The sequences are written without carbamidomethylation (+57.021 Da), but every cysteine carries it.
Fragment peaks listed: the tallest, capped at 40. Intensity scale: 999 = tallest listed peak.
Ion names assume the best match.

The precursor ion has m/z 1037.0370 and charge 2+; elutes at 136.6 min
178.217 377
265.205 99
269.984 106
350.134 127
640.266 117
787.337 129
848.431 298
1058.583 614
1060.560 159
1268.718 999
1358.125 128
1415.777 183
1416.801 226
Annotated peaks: 1058.583 y9, 1268.718 y11, 1415.777 y12, 640.266 b7-H2O, 787.337 b8-H2O
Sequences that fit:
1. SSGSNQPFPIKPLSESKNR - 0.60
Precursor neutral mass: 2072.059 Da

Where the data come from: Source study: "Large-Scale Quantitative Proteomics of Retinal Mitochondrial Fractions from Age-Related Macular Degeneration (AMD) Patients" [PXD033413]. The origin of the sample is Homo sapiens. Conditions of this sample: material: retinal pigment epithelium, organelle-enriched fraction; clinical group: no AMD (Minnesota Grading System stage 1). Digest: trypsin. Measured on Orbitrap Fusion Lumos.